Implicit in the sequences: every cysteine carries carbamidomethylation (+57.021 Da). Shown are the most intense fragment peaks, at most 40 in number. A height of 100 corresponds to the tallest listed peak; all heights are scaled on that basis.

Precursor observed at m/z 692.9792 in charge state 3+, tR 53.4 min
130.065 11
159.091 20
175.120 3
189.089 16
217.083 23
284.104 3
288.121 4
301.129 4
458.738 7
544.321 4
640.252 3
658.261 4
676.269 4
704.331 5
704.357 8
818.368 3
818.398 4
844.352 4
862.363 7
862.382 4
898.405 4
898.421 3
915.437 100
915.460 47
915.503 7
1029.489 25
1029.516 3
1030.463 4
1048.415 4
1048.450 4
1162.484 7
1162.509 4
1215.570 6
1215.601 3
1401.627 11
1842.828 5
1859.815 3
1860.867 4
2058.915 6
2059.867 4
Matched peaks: {"175.120": "y1", "544.321": "y4", "704.357": "y5", "818.398": "y6", "915.437": "y7", "1029.489": "y8", "1215.570": "y9", "1401.627": "y10", "1860.867": "y15", "217.083": "b2", "288.121": "b3", "676.269": "b7", "862.363": "b8", "1048.450": "b9", "1162.484": "b10", "898.421": "y7-NH3", "1842.828": "y15-H2O", "658.261": "b7-H2O", "844.352": "b8-H2O", "189.089": "a2", "301.129": "internal WN", "159.091": "immonium W"}
Sequences that fit:
  SEAGTTEWWNPNCQQLR, 0.99
Calculated monoisotopic mass: 2075.9119 Da | Mass error: +1.8 ppm | Matched intensity: 68% | Bonds covered: 10 of 16

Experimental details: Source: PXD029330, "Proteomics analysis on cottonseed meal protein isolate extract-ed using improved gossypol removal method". The biological material was derived from Gossypium hirsutum. The sample: material: cottonseed meal protein isolate; treatment: gossypol removal (phosphoric acid in ethanol). The peptides come from proteins digested with trypsin. Measurements were performed with TripleTOF 6600 as the instrument.